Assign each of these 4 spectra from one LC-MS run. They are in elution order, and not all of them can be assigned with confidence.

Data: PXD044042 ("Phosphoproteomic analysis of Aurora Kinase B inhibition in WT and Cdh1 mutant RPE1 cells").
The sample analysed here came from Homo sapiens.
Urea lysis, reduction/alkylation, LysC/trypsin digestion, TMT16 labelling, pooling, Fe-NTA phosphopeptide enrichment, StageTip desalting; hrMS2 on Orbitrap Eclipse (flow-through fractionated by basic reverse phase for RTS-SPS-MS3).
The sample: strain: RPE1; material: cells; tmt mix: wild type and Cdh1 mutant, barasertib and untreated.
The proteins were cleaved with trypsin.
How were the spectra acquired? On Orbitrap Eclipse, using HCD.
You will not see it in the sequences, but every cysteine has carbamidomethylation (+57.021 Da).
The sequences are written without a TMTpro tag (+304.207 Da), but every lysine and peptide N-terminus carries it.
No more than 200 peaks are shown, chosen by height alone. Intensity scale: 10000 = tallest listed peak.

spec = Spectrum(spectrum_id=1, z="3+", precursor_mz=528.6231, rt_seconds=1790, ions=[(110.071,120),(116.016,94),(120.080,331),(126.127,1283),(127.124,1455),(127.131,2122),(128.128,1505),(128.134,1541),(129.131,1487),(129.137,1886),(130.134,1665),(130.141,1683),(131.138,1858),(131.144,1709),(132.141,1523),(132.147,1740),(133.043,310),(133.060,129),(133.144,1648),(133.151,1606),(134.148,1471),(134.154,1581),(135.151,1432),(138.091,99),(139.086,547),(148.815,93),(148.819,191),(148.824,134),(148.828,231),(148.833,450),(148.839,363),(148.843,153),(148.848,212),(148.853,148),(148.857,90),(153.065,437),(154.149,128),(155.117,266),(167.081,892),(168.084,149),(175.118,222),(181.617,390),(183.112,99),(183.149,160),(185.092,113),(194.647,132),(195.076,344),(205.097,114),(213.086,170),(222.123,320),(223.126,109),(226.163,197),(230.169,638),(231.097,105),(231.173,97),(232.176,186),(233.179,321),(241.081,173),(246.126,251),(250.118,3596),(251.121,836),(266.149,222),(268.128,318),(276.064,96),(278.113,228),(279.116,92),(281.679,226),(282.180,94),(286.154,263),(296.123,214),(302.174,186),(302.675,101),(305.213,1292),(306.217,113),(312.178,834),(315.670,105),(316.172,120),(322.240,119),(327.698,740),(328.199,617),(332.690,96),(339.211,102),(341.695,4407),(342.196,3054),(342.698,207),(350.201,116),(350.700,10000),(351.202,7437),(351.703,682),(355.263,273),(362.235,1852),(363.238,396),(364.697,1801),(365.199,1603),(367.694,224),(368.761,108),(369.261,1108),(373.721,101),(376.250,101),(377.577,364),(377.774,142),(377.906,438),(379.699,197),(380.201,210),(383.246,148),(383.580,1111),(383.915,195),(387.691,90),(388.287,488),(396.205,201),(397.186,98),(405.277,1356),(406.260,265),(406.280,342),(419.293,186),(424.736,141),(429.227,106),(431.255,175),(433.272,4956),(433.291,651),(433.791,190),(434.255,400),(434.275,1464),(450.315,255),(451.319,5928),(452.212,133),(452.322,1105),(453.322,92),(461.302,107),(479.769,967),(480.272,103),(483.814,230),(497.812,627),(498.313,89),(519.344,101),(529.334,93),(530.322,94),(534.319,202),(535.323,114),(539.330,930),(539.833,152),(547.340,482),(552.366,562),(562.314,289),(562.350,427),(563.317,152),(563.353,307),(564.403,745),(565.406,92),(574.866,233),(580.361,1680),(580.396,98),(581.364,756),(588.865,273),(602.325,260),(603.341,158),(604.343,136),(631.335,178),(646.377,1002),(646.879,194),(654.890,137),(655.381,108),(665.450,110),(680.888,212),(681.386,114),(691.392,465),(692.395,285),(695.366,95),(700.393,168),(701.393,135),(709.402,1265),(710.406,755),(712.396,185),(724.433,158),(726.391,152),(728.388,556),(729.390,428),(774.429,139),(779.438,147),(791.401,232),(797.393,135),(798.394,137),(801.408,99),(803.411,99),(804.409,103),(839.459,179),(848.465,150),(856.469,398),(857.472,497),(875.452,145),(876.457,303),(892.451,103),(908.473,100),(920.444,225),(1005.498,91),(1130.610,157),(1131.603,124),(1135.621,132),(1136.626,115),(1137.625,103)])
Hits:
#1 GAES[Dehydrated]PFEEK, 0.85
Peak identities: 451.32 y1; 433.27 b2; 127.13 reporter; 129.14 reporter; 131.14 reporter; 362.24 b1; 132.15 reporter; 131.14 reporter; 130.14 reporter; 580.36 y2; 130.13 reporter; 133.14 reporter; 133.15 reporter; 134.15 reporter; 128.13 reporter; 132.14 reporter; 128.13 reporter; 129.13 reporter; 134.15 reporter; 127.12 reporter; 135.15 reporter; 405.28 a2; 305.21 cleaved tag; 126.13 reporter; 709.40 y3; 452.32 y1 M+1; 581.36 y2 M+1; 710.41 y3 M+1; 728.39 b5; 691.39 y3-H2O; 729.39 b5 M+1; 562.35 y2-H2O; 856.47 y4; 363.24 b1 M+1; 406.28 a2 M+1; 120.08 imm F; 563.35 y2-H2O M+1; 562.31 b3; 692.40 y3-H2O M+1; 278.11 internal-ES[Dehydrated]P-H2O; 281.68 y2-H2O^2; 296.12 internal-ES[Dehydrated]P; 534.32 a3; 226.16 y1^2; 631.34 b4; 700.39 a5; 603.34 a4; 563.32 b3 M+1; 875.45 b6; 701.39 a5 M+1; 535.32 a3 M+1; 306.22 cleaved tag M+1; 282.18 y2-H2O^2 M+1; 279.12 internal-ES[Dehydrated]P-H2O M+1; 453.32 y1 M+2

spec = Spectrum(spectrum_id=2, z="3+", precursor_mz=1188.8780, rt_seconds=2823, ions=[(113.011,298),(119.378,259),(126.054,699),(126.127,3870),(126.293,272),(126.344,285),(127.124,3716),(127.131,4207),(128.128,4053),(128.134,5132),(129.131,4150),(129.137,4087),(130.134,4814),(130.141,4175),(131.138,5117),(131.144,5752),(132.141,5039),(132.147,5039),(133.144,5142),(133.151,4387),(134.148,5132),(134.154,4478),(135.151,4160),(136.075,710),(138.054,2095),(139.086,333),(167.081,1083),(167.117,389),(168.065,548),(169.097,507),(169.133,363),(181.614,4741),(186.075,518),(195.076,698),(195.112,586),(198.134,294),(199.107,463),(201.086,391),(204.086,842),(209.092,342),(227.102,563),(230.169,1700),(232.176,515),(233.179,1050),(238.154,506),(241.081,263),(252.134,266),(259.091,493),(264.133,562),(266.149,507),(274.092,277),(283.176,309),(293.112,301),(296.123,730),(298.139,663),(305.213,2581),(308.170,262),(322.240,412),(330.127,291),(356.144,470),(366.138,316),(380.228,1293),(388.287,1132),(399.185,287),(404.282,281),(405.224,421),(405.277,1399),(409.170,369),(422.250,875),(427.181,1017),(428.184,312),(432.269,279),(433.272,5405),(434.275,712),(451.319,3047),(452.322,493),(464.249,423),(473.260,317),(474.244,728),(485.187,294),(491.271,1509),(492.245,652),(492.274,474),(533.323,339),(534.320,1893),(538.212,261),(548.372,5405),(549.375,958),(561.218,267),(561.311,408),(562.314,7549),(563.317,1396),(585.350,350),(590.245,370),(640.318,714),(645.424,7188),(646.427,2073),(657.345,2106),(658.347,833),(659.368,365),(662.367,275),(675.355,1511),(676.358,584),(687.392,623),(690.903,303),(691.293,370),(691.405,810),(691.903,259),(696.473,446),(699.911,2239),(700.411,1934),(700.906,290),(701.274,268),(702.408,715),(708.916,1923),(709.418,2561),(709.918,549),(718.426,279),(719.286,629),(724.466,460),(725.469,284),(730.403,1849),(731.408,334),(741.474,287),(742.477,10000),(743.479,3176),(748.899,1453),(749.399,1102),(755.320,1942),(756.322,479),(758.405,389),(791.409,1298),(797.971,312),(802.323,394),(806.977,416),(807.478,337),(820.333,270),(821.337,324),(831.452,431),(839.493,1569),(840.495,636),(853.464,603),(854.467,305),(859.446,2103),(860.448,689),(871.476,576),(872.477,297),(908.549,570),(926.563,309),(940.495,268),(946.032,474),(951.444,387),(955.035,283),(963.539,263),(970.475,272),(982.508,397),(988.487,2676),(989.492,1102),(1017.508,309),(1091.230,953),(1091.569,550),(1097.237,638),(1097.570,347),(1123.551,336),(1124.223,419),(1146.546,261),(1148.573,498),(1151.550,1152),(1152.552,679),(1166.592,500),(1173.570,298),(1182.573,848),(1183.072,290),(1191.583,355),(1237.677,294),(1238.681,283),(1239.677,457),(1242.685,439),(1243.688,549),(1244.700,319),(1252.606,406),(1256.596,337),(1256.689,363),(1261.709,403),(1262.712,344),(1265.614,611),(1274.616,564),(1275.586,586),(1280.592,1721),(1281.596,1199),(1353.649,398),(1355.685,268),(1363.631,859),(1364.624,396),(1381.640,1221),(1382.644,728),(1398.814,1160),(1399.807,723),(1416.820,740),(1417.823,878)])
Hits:
#1 QEPAEEYET[Phospho]PES[Phospho]PVPPARSPS[Phospho]PPPK, 0.65
#2 QEPAEEYET[Phospho]PES[Phospho]PVPPARS[Phospho]PSPPPK, 0.20
#3 QEPAEEYETPES[Phospho]PVPPARS[Phospho]PS[Phospho]PPPK, 0.10
Peak identities under the best match: 742.48 y4; 562.31 b2; 645.42 y3; 131.14 reporter; 433.27 b1; 548.37 y2; 133.14 reporter; 128.13 reporter; 134.15 reporter; 131.14 reporter; 132.14 reporter; 132.15 reporter; 130.13 reporter; 134.15 reporter; 133.15 reporter; 127.13 reporter; 130.14 reporter; 135.15 reporter; 129.13 reporter; 129.14 reporter; 128.13 reporter; 126.13 reporter; 127.12 reporter; 743.48 y4 M+1; 451.32 y1; 988.49 b6; 305.21 cleaved tag; 709.42 y11-H3PO4^2 M+1; 859.45 b5; 646.43 y3 M+1; 708.92 y11-H3PO4^2; 534.32 a2; 730.40 b4; 1280.59 b8; 748.90 y11-H2O^2; 405.28 a1; 563.32 b2 M+1; 1281.60 b8 M+1; 1151.55 b7; 749.40 y11-H2O^2 M+1; 989.49 b6 M+1; 427.18 internal-EPAE; 549.38 y2 M+1; 1417.82 y11-H3PO4 M+1; 422.25 internal-PPAR; 1363.63 b9-H3PO4; 1416.82 y11-H3PO4; 702.41 a4; 434.28 b1 M+1; 136.08 imm Y; 860.45 b5 M+1; 1152.55 b7 M+1; 298.14 internal-EPA; 719.29 internal-PAEEYE; 195.11 internal-PP; 908.55 y6-H3PO4; 227.10 internal-EP; 709.92 y11-H3PO4^2 M+2; 169.10 internal-PA; 266.15 internal-PPA; 452.32 y1 M+1; 259.09 internal-EE; 199.11 internal-EP-CO; 724.47 y4-H2O; 831.45 a5; 806.98 y13-H3PO4^2; 1252.61 a8; 1364.62 b9-H3PO4 M+1; 201.09 internal-AE; 167.12 internal-PP-CO; 590.25 internal-PAEEY; 659.37 b3; 209.09 internal-EP-H2O; 807.48 y13-H3PO4^2 M+1; 1123.55 a7; 731.41 b4 M+1; 428.18 internal-EPAE M+1; 293.11 internal-EY; 330.13 internal-AEE; 725.47 y4-H2O M+1; 970.48 b6-H2O; 241.08 internal-EE-H2O

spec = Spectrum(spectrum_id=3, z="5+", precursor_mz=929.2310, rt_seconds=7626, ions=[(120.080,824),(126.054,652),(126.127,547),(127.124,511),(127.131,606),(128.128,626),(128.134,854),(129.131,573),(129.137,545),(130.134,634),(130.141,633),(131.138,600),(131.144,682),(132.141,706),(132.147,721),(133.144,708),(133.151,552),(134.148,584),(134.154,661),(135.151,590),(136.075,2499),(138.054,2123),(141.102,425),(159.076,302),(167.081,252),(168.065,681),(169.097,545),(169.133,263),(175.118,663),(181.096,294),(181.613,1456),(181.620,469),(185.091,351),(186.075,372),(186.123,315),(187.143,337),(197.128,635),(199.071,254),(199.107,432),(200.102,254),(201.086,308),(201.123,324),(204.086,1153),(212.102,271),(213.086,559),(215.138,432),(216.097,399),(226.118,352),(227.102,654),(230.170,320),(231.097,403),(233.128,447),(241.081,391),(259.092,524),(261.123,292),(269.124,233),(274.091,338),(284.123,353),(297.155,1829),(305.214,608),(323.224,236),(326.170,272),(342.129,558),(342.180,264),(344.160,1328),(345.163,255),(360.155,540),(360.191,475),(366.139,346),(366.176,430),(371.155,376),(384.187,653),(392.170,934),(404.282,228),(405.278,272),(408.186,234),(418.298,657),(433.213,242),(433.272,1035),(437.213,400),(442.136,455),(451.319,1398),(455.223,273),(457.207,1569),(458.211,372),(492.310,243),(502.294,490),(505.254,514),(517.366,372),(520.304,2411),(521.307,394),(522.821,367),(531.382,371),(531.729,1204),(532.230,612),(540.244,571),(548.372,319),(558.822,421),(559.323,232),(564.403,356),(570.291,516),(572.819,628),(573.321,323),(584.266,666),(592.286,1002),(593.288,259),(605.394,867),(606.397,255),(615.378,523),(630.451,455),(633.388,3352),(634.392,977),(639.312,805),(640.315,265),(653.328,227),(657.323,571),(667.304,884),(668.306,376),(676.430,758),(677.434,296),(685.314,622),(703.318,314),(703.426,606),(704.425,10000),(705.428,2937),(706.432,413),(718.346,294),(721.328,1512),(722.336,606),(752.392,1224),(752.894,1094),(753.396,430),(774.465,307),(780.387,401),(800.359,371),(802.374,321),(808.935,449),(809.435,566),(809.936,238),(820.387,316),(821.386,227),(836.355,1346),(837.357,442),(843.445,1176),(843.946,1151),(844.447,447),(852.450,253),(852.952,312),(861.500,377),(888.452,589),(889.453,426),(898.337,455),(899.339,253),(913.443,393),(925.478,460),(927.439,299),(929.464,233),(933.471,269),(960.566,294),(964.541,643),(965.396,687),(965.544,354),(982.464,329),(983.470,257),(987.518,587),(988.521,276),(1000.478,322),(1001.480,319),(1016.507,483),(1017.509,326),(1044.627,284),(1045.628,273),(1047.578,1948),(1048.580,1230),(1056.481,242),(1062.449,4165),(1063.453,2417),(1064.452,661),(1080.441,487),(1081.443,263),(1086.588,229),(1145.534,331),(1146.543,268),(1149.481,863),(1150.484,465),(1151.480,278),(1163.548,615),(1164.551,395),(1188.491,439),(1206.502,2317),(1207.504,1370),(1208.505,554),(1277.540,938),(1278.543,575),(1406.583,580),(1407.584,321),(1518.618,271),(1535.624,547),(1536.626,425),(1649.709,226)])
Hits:
#1 QSLAPYT[Phospho]PPFDLSYLTEPAQSAETIEEAGSPEDESLGCR via the M+2 peak, 0.98
Peak identities: 704.43 b4; 1062.45 y9; 633.39 b3; 705.43 b4 M+1; 136.08 imm Y; 1063.45 y9 M+1; 520.30 b2; 1206.50 y11; 1047.58 b7-H3PO4; 297.16 internal-PAQ; 457.21 internal-PPFD; 721.33 y6; 1207.50 y11 M+1; 836.36 y7; 1048.58 b7-H3PO4 M+1; 531.73 y9^2; 433.27 b1; 592.29 y5; 634.39 b3 M+1; 1277.54 y12; 392.17 y3; 605.39 a3; 1149.48 y10; 128.13 reporter; 120.08 imm F; 676.43 a4; 132.15 reporter; 133.14 reporter; 132.14 reporter; 965.40 y8; 131.14 reporter; 584.27 internal-PAQSAE; 175.12 y1; 134.15 reporter; 1064.45 y9 M+2; 227.10 internal-EP; 384.19 internal-PAQS; 964.54 b6; 197.13 internal-LT-H2O; 130.13 reporter; 130.14 reporter; 128.13 reporter; 532.23 y9^2 M+1; 305.21 cleaved tag; 127.13 reporter; 722.34 y6 M+1; 131.14 reporter; 135.15 reporter; 134.15 reporter; 1406.58 y13; 1278.54 y12 M+1; 129.13 reporter; 657.32 internal-PPFDLS; 213.09 internal-TE-H2O; 342.13 internal-PED; 1208.51 y11 M+2; 133.15 reporter; 126.13 reporter; 1535.62 y14; 169.10 internal-AP; 129.14 reporter; 360.16 internal-PFD; 259.09 internal-EE; 615.38 b3-H2O; 570.29 internal-PPFDL; 505.25 y4; 127.12 reporter; 502.29 b2-H2O; 1150.48 y10 M+1; 442.14 internal-PYT[Phospho]; 233.13 internal-PY-CO; 837.36 y7 M+1; 1188.49 y11-H2O; 215.14 internal-LT; 199.11 internal-EP-CO; 141.10 internal-AP-CO; 1536.63 y14 M+1; 706.43 b4 M+2; 231.10 internal-TE; 216.10 internal-QS; 521.31 b2 M+1; 241.08 internal-EE-H2O; 371.16 internal-GSPE; 458.21 internal-PPFD M+1; 965.54 b6 M+1; 185.09 internal-SP; 187.14 internal-LT-CO; 201.12 internal-SL; 1407.58 y13 M+1; 703.32 y6-H2O; 201.09 internal-AE; 159.08 internal-SA; 677.43 a4 M+1; 261.12 internal-PY; 1151.48 y10 M+2; 455.22 internal-PAQSA; 405.28 a1; 342.18 internal-PPF; 593.29 y5 M+1; 606.40 a3 M+1; 200.10 internal-AQ; 167.08 internal-SP-H2O; 492.31 a2

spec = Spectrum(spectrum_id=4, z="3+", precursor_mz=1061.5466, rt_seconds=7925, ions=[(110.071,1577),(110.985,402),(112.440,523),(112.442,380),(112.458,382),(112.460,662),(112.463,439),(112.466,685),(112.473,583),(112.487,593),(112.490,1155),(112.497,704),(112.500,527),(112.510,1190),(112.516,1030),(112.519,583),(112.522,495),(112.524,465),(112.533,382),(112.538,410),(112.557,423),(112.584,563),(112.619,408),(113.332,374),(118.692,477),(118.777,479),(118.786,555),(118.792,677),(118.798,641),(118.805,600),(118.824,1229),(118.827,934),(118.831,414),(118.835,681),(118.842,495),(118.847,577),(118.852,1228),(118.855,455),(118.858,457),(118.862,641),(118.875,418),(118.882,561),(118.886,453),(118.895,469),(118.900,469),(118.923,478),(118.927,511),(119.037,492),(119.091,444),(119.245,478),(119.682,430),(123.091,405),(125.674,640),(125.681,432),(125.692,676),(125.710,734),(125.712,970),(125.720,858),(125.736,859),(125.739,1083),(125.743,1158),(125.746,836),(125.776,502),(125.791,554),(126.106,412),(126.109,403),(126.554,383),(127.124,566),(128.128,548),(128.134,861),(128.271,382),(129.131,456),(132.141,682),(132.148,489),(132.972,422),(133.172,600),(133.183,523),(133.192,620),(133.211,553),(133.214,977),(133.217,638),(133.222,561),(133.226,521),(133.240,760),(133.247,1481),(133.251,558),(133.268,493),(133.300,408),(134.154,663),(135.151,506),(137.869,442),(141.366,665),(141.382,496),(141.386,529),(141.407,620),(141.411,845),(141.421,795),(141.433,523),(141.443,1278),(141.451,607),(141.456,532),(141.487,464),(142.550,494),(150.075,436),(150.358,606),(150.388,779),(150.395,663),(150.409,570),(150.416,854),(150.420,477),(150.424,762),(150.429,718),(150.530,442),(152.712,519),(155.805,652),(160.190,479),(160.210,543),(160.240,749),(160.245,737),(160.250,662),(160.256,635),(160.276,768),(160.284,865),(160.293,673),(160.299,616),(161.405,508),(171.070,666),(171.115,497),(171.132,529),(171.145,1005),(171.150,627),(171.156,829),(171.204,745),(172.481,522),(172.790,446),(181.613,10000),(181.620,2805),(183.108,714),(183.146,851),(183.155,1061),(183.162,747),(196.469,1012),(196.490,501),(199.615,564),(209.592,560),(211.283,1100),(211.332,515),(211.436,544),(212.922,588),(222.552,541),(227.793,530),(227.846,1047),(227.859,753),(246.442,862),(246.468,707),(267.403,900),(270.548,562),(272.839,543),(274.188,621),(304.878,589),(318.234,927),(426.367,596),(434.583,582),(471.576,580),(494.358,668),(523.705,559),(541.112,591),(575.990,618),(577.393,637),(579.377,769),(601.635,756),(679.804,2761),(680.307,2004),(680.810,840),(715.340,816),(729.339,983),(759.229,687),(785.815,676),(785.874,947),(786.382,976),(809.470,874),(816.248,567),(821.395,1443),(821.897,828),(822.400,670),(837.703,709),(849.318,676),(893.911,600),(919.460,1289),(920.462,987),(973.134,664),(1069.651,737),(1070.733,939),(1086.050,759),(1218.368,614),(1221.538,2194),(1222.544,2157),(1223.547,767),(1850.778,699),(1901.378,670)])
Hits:
#1 VEEEDDAEHVLALTMLCLTEGAK via the M+1 peak, 0.75
Peak identities: 679.80 b9^2; 1221.54 b8; 1222.54 b8 M+1; 680.31 b9^2 M+1; 110.07 imm H; 821.40 b12^2; 919.46 b14-H2O^2; 729.34 b10^2; 786.38 b11^2 M+1; 785.87 b11^2; 809.47 y5; 128.13 reporter; 680.81 b9^2 M+2; 821.90 b12^2 M+1; 579.38 y3; 1223.55 b8 M+2; 132.14 reporter; 822.40 b12^2 M+2; 134.15 reporter; 127.12 reporter; 128.13 reporter; 135.15 reporter; 132.15 reporter; 129.13 reporter